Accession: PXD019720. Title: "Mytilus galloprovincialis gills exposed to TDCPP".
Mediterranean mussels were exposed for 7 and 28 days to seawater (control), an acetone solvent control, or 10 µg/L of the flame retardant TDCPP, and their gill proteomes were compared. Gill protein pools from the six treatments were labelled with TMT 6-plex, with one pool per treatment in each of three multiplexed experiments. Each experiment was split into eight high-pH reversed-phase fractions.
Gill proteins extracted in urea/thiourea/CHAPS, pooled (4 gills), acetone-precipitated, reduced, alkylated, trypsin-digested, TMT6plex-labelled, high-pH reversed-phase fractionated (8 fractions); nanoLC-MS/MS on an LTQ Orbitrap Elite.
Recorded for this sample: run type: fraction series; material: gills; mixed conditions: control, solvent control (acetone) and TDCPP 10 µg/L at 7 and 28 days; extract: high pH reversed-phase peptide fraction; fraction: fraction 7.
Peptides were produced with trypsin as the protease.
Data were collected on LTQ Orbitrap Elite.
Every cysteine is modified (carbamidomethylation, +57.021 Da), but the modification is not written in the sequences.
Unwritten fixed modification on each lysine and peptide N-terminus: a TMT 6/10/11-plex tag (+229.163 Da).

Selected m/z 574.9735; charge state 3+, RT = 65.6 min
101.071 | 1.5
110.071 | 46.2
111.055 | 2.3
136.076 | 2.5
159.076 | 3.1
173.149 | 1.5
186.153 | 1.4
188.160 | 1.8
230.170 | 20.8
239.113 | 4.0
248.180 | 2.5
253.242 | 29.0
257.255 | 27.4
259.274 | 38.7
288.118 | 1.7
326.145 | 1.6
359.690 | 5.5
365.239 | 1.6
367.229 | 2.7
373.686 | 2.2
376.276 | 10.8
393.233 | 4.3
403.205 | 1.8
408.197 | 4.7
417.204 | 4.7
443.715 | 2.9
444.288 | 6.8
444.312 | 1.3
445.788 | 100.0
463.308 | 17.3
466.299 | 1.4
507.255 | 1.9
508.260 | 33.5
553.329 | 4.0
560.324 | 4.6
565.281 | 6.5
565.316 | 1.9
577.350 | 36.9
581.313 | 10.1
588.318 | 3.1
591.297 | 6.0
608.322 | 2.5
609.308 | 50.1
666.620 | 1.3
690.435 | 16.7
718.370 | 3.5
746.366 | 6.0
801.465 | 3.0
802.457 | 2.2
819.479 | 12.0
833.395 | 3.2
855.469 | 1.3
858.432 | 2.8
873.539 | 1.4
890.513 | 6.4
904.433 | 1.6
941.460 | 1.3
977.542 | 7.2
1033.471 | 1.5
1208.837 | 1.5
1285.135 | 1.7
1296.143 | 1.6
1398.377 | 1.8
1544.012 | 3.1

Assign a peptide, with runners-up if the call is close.
YDTHSAELNSK, 99%

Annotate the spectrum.
110.071 → H immonium
136.076 → Y immonium
159.076 → internal-SA
230.170 → whole tag
239.113 → internal-TH
288.118 → internal-SAE
326.145 → internal-THS
365.239 → a1
373.686 → b4 2+
376.276 → y1
393.233 → b1
408.197 → b5-H2O 2+
417.204 → b5 2+
443.715 → b6-H2O 2+
463.308 → y2
508.260 → b2
560.324 → y3-NH3
577.350 → y3
581.313 → a3
591.297 → b3-H2O
609.308 → b3
690.435 → y4
718.370 → a4
746.366 → b4
801.465 → y5-H2O
802.457 → y5-NH3
819.479 → y5
833.395 → b5
890.513 → y6
904.433 → b6
977.542 → y7
1033.471 → b7

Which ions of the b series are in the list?
b1, b2, b3, b4, b5, b6 and b7.

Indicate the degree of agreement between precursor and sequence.
Compared with the calculated m/z (574.9736), the error amounts to -0.2 ppm.

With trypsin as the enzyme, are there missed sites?
The peptide contains none.